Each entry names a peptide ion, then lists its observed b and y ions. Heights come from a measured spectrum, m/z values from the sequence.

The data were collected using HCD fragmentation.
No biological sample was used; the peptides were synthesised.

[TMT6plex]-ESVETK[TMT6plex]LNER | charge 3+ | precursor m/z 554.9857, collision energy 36
175.119  77 = y1, 304.162  8 = y2, 359.213  27 = b1, 418.204  6 = y3, 444.777  6 = y5^2+
446.245  28 = b2, 495.301  40 = y6^2+, 531.289  13 = y4, 545.313  39 = b3, 559.822  13 = y7^2+
566.834  100 = b6^2+, 623.376  37 = b7^2+, 652.872  59 = y9^2+, 674.356  33 = b4, 680.398  49 = b8^2+
744.919  77 = b9^2+, 775.404  7 = b5, 888.546  1 = y5, 989.594  4 = y6, 1118.637  5 = y7
1217.705  1 = y8, 1304.737  6 = y9

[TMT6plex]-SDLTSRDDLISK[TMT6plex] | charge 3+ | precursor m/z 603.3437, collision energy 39
317.202  5 = b1, 376.276  19 = y1, 432.229  44 = b2, 445.251  9 = b6^2+, 463.308  69 = y2
502.764  20 = b7^2+, 545.313  14 = b3, 560.278  100 = b8^2+, 576.392  31 = y3, 581.835  4 = y8^2+
616.820  11 = b9^2+, 632.359  3 = y9^2+, 646.361  17 = b4, 673.362  7 = b10^2+, 688.901  31 = y10^2+
716.878  3 = b11^2+, 733.393  6 = b5, 746.414  5 = y11^2+, 804.503  8 = y5, 919.530  6 = y6
1119.548  2 = b8, 1232.632  1 = b9, 1345.716  1 = b10

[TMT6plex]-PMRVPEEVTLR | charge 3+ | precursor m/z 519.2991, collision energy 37
175.119  100 = y1, 288.203  6 = y2, 307.686  66 = b3^2+, 309.184  3 = y5^2+, 357.220  11 = b4^2+
389.251  13 = y3, 422.232  29 = y7^2+, 458.263  31 = b2, 470.268  23 = b6^2+, 488.319  33 = y4
534.789  76 = b7^2+, 549.817  4 = y9^2+, 584.323  33 = b8^2+, 617.362  44 = y5, 634.847  59 = b9^2+
691.389  28 = b10^2+, 746.404  25 = y6, 843.457  75 = y7, 942.525  18 = y8, 1068.571  5 = b7
1268.687  3 = b9

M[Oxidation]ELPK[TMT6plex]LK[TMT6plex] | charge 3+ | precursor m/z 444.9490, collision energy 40
277.085  15 = b2, 376.276  29 = y1, 390.169  8 = b3, 423.812  17 = y3^2+, 472.339  100 = y4^2+
489.360  22 = y2, 528.881  8 = y5^2+, 593.402  1 = y6^2+

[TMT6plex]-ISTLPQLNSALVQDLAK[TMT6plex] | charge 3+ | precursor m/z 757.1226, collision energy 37
343.254  14 = b1, 376.276  47 = y1, 430.286  4 = b2, 447.313  44 = y2, 531.334  17 = b3
560.397  29 = y3, 644.418  100 = b4, 675.424  31 = y4, 741.471  2 = b5, 803.482  36 = y5
813.475  5 = y13^2+, 869.529  44 = b6, 902.551  21 = y6, 982.613  16 = b7, 1015.635  11 = y7
1086.672  3 = y8, 1096.656  5 = b8, 1173.704  3 = y9, 1183.688  4 = b9, 1254.725  7 = b10
1287.747  2 = y10, 1367.810  4 = b11

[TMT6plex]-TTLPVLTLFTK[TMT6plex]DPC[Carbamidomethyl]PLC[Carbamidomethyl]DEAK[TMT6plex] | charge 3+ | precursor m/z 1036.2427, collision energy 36
331.218  20 = b1, 376.276  32 = y1, 432.266  52 = b2, 447.313  18 = y2, 531.279  3 = y7^2+
545.350  72 = b3, 576.355  33 = y3, 659.820  6 = y9^2+, 691.382  8 = y4, 741.471  22 = b5
837.534  12 = b11^2+, 851.413  14 = y5, 854.555  15 = b6, 895.047  100 = b12^2+, 946.487  6 = y12^2+
955.603  13 = b7, 964.497  2 = y6, 1020.021  8 = y13^2+, 1023.589  10 = b14^2+, 1061.550  42 = y7
1068.687  8 = b8, 1076.563  5 = y14^2+, 1127.087  7 = y15^2+, 1183.629  5 = y16^2+, 1208.673  3 = b17^2+
1215.755  5 = b9, 1221.581  5 = y8, 1266.186  6 = b18^2+, 1281.689  26 = y18^2+, 1318.633  92 = y9
1338.231  4 = y19^2+, 1433.660  13 = y10, 1789.088  5 = b12

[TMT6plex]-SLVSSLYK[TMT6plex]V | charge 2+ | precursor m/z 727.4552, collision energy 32
317.202  57 = b1, 430.286  75 = b2, 475.344  40 = y2, 529.355  81 = b3, 616.387  31 = b4
638.407  41 = y3, 668.916  100 = b8^2+, 703.419  31 = b5, 751.492  19 = y4, 816.503  32 = b6
838.524  26 = y5, 925.556  78 = y6, 979.566  24 = b7, 1024.624  35 = y7, 1137.708  21 = y8

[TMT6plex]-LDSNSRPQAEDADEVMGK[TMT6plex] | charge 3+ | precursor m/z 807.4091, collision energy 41
343.254  27 = b1, 376.276  40 = y1, 433.297  100 = y2, 451.748  22 = b6^2+, 458.281  81 = b2
545.313  17 = b3, 564.338  89 = y3, 659.356  33 = b4, 663.406  23 = y4, 664.344  18 = b10^2+
721.857  69 = b11^2+, 746.388  24 = b5, 792.449  37 = y5, 814.889  97 = b13^2+, 879.411  41 = b14^2+
907.476  14 = y6, 928.945  11 = b15^2+, 978.513  32 = y7, 981.973  16 = y16^2+, 1093.540  11 = y8
1293.619  7 = y10, 1442.707  10 = b11

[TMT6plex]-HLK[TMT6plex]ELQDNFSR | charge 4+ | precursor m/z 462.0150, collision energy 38
175.119  16 = y1, 184.118  11 = b1^2+, 240.660  6 = b2^2+, 262.151  25 = y2, 279.862  30 = b3^3+
322.876  57 = b4^3+, 360.571  10 = b5^3+, 367.229  74 = b1, 403.257  2 = b6^3+, 409.219  24 = y3
419.289  56 = b3^2+, 441.599  4 = b7^3+, 480.313  6 = b2, 483.810  100 = b4^2+, 523.262  27 = y4
540.352  22 = b5^2+, 604.382  5 = b6^2+, 638.289  26 = y5, 661.895  7 = b7^2+, 718.917  2 = b8^2+
766.348  8 = y6, 879.432  1 = y7

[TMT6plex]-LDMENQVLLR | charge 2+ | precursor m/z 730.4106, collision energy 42
175.119  100 = y1, 288.203  13 = y2, 343.254  21 = b1, 401.287  12 = y3, 458.281  82 = b2
500.355  9 = y4, 589.322  48 = b3, 628.414  6 = y5, 718.364  52 = b4, 742.457  21 = y6
832.407  42 = b5, 871.500  5 = y7, 960.466  48 = b6, 1002.540  40 = y8, 1059.534  13 = b7
1117.567  17 = y9, 1172.618  4 = b8

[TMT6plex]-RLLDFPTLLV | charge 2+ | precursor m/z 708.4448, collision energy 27
231.170  9 = y2, 437.771  2 = b5^2+, 486.297  3 = b6^2+, 536.821  11 = b7^2+, 542.355  3 = y5
593.363  58 = b8^2+, 649.905  100 = b9^2+, 689.423  13 = y6, 727.466  19 = b4, 874.535  5 = b5
1072.635  4 = b7, 1185.719  8 = b8, 1298.803  1 = b9

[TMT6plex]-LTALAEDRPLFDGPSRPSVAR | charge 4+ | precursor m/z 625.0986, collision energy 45
175.119  49 = y1, 246.156  5 = y2, 265.158  3 = y5^2+, 343.209  1 = y6^2+, 343.254  22 = b1
345.224  3 = y3, 432.257  10 = y4, 435.251  4 = y8^2+, 444.302  23 = b2, 463.762  100 = y9^2+
515.339  46 = b3, 518.955  3 = y14^3+, 521.275  2 = y10^2+, 529.309  62 = y5, 550.319  7 = b8^2+
594.810  4 = y11^2+, 628.423  28 = b4, 651.352  5 = y12^2+, 655.388  5 = b10^2+, 699.460  15 = b5
699.878  11 = y13^2+, 728.922  2 = b11^2+, 751.413  2 = b19^3+, 786.435  17 = b12^2+, 814.946  7 = b13^2+
828.503  7 = b6, 926.517  4 = y9, 943.530  8 = b7